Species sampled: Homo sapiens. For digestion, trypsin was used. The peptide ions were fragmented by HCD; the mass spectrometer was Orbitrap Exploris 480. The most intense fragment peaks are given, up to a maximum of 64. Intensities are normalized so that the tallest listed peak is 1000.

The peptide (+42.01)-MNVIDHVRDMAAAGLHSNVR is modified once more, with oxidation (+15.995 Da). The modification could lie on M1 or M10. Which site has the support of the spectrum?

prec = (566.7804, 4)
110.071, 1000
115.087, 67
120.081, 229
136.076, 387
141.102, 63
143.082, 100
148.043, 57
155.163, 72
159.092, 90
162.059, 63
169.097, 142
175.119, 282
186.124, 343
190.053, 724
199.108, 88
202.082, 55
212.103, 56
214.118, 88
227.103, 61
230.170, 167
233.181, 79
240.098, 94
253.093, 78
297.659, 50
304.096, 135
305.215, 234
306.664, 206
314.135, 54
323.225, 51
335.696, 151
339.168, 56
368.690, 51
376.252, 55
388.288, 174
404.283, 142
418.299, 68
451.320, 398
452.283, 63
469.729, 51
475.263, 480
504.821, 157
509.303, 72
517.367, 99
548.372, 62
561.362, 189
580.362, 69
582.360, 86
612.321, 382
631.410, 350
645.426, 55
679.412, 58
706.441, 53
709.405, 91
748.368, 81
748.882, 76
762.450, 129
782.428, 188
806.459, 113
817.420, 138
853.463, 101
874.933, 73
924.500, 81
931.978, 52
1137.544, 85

(+42.01)-M(+15.99)NVIDHVRDMAAAGLHSNVR, modified at M1. b1 at 190.053, b2 at 304.096 and y15^2 at 817.420 will fit M1 but will not fit M10.

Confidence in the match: 0.99
Fragment matches: immonium H (110.071), internal AA-28 (115.087), internal AA (143.082), a1 (162.059), y1 (175.119), internal NV-28 (186.124), b1 (190.053), internal SN (202.082), internal NV (214.118), b2-64 (240.098), internal DH (253.093), y5-18^2 (297.659), b2 (304.096), y5^2 (306.664), b3-64 (339.168), y4 (475.263), y5 (612.321), y7 (782.428), y15^2 (817.420), y8 (853.463), y16^2 (874.933), y9 (924.500)